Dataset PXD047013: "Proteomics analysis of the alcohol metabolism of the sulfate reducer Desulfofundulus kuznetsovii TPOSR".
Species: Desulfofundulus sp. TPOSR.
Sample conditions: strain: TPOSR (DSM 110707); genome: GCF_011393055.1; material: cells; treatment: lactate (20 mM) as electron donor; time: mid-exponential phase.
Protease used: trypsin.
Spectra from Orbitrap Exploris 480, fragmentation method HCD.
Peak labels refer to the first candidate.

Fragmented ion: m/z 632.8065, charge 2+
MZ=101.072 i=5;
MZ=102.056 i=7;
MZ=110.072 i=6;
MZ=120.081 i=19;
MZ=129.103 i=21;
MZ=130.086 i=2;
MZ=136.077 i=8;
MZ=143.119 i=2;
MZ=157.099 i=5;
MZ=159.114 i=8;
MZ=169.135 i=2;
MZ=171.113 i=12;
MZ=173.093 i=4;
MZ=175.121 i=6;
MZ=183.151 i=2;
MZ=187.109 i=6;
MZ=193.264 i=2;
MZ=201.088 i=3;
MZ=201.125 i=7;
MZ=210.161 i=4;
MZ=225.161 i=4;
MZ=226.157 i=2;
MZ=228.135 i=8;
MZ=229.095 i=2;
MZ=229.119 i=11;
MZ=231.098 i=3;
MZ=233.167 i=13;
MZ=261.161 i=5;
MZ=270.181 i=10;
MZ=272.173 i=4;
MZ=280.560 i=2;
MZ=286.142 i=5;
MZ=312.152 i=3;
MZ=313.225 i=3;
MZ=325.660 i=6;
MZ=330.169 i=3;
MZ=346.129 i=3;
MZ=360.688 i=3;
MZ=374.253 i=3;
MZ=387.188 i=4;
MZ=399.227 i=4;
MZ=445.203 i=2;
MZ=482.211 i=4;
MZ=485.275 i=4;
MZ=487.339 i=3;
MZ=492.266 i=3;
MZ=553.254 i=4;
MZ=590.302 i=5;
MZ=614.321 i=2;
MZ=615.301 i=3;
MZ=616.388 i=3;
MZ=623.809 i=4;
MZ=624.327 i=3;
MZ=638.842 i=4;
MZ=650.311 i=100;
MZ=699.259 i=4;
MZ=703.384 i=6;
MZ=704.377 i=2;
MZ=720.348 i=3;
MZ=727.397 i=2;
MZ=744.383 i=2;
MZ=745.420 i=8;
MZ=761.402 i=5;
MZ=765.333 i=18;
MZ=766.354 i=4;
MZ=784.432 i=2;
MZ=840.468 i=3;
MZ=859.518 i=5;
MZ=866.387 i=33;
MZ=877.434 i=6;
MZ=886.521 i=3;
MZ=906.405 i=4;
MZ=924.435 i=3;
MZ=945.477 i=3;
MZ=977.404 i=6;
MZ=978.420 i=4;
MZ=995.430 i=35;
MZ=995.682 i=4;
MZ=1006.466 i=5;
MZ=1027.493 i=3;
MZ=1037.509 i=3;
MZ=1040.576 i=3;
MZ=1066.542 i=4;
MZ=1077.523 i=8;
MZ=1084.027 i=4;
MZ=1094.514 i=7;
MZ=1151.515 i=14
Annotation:
m/z 175.121: y1
m/z 482.211: y4
m/z 553.254: y5
m/z 650.311: y6
m/z 325.660: y6++
m/z 765.333: y7
m/z 866.387: y8
m/z 995.430: y9
m/z 1094.514: y10
m/z 1151.515: y11
m/z 171.113: b2
m/z 270.181: b3
m/z 399.227: b4
m/z 615.301: b6
m/z 977.404: y9-H2O
m/z 143.119: a2
m/z 623.809: p-H2O++
m/z 129.103: internal GV-CO
m/z 157.099: internal GV
m/z 201.125: internal VE-CO
m/z 229.119: internal VE
m/z 231.098: internal ET
m/z 286.142: internal GVE
m/z 330.169: internal VET
m/z 387.188: internal GVET
m/z 102.056: immonium E
m/z 120.081: immonium F
Peptide matches:
* LGVETDPAGFCR | high, 99%
Chemical formula: C54H85N15O18S
Bond coverage: 9 of 11